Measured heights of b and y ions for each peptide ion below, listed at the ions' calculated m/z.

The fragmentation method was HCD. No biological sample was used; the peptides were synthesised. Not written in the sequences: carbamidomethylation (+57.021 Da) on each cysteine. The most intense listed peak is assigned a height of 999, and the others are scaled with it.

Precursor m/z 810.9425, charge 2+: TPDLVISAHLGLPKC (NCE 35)
1194.666[121] [y11];
1104.605[136] [b11];
1095.598[378] [y10];
982.514[318] [y9];
934.499[97] [b9];
687.386[145] [y6];
574.302[230] [y5];
526.287[248] [b5];
467.753[82] [b9²⁺];
427.219[641] [b4];
404.196[999] [y3];
314.135[945] [b3];
307.143[207] [y2];
199.108[320] [b2];
179.048[191] [y1]

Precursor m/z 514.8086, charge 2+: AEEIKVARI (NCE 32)
957.573[33] [y8];
828.530[457] [y7];
741.414[11] [b7];
699.488[482] [y6];
670.377[41] [b6];
586.404[999] [y5];
479.290[198] [y8²⁺];
458.309[339] [y4];
449.261[105] [b8²⁺];
443.214[55] [b4];
414.769[171] [y7²⁺];
359.240[209] [y3];
350.247[123] [y6²⁺];
330.130[640] [b3];
293.705[81] [y5²⁺];
288.203[37] [y2];
201.087[708] [b2];
132.102[5] [y1]

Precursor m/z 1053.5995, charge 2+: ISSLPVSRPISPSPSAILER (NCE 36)
1932.080[95] [b19];
1321.747[62] [b13];
1266.705[999] [y12];
1056.568[179] [y10];
969.536[274] [y9];
953.541[70] [y18²⁺];
910.025[66] [y17²⁺];
853.483[161] [y16²⁺];
840.494[99] [b8];
785.452[59] [y7];
711.907[55] [y13²⁺];
417.246[64] [y3];
288.155[171] [b3];
201.123[98] [b2];
175.119[709] [y1]

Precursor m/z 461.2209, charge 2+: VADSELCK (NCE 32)
822.366[884] [y7];
751.329[999] [y6];
636.302[384] [y5];
549.270[87] [y4];
420.228[265] [y3];
373.172[5] [b4];
307.143[613] [y2];
286.140[52] [b3];
171.113[379] [b2];
147.113[52] [y1]

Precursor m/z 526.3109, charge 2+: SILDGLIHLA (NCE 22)
851.499[999] [y8];
849.483[27] [b8];
738.414[402] [y7];
712.424[11] [b7];
623.388[186] [y6];
599.340[29] [b6];
566.366[21] [y5];
486.256[14] [b5];
482.795[15] [y9²⁺];
481.787[18] [b9²⁺];
453.282[81] [y4];
429.234[56] [b4];
426.253[191] [y8²⁺];
425.245[15] [b8²⁺];
340.198[103] [y3];
314.207[124] [b3];
203.139[19] [y2];
201.123[587] [b2]

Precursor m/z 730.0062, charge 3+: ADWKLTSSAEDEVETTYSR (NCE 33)
1333.591[62] [b12];
1228.533[20] [y10];
1204.548[79] [b11];
1099.490[144] [y9];
1089.521[39] [b10];
984.463[123] [y8];
960.479[92] [b9];
889.441[66] [b8];
855.421[351] [y7];
802.409[35] [b7];
756.352[999] [y6];
715.377[143] [b6];
627.310[604] [y5];
614.330[106] [b5];
602.778[27] [b11²⁺];
526.262[241] [y4];
501.246[55] [b4];
425.214[155] [y3];
373.151[26] [b3];
262.151[161] [y2];
187.071[57] [b2];
175.119[161] [y1]